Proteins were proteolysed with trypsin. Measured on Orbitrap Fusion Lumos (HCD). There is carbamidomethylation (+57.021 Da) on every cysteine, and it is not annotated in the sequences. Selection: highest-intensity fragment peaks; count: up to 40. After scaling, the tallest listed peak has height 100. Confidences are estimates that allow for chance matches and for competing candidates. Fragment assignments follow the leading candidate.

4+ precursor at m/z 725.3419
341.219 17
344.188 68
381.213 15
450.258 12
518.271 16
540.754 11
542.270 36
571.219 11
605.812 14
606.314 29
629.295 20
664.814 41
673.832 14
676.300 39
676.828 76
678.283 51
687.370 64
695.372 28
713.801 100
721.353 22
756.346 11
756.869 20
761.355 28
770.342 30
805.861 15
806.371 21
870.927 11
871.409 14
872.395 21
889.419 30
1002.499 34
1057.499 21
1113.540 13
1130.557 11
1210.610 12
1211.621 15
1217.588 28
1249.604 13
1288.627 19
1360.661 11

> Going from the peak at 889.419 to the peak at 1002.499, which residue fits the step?
The gap equals 113.080 and corresponds to leucine or isoleucine (L/I), which has a residue mass of 113.084.

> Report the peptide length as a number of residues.
A total of 26 residues.

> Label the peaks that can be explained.
y_3 +SFK at 381.213, y_4 +H at 518.271, y_6 +NE at 761.355, y_7 +Q at 889.419, y_8 +L at 1002.499, y_9 +Q at 1130.557, y_10 +S at 1217.588, y_11 +A at 1288.627, y_19(2+) at 1057.499, b_4 at 450.258, b_10(2+) at 540.754, b_12(2+) +CD at 678.283, b_13(2+) +A at 713.801, b_14(2+) +L at 770.342, b_15(2+) +A at 805.861, y_7-18 at 871.409, y_7-17 at 872.395, y_9-17 at 1113.540, b_7-98 at 687.370, b_7-98(2+) at 344.188, b_13-98(2+) at 664.814, b_14-98(2+) at 721.353, b_15-98(2+) at 756.869, internal-PPTCD at 571.219

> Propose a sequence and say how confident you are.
{"HGVRPGT(ph)PPTCDALAASQLQNEHSFK": "high"}

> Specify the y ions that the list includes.
y3, y4, y6, y7, y8, y9, y10, y11 and y19.

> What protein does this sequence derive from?
Adhesion G protein-coupled receptor A1 (Adgra1, Q8C4G9), residues 233 to 258.

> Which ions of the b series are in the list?
b4, b10, b12, b13, b14 and b15.

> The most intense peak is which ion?
The m/z 713.801 peak is b_13(2+), meaning the first 13 residues (HGVRPGTPPTCDA), charge 2+.